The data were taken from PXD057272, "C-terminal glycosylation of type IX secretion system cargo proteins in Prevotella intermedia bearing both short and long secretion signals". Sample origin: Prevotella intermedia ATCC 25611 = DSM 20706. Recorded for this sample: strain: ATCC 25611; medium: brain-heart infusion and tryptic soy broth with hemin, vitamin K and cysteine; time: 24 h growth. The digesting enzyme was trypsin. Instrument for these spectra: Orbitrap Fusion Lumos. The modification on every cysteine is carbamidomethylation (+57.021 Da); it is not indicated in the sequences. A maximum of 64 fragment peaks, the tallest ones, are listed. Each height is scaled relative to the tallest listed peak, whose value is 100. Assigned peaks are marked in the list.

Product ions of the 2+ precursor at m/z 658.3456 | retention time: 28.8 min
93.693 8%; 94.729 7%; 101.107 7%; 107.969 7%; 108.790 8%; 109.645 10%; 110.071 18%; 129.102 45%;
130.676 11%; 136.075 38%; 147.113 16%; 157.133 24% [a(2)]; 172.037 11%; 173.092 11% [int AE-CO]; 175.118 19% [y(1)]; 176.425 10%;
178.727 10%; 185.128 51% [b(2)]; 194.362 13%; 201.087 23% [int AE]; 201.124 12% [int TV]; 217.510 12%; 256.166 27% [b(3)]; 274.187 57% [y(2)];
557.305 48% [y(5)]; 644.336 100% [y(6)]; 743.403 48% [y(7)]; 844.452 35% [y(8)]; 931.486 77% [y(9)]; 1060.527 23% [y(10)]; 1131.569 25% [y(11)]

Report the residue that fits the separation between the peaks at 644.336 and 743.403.
The gap amounts to 99.067; the matching residue is valine (V) at residue mass 99.068.

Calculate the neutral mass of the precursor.
Using (m/z − 1.00728) × 2, the mass is 1314.677 Da.

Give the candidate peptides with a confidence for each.
LAAESTVSPADVR - high

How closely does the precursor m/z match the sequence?
The error is -1.0 ppm relative to the theoretical m/z of 658.3462.

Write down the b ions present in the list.
b2 and b3.

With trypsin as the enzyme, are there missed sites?
Missed sites: 0.

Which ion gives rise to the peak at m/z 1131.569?
You are looking at y(11) at m/z 1131.569, which corresponds to the last 11 residues (AESTVSPADVR), charge 1+.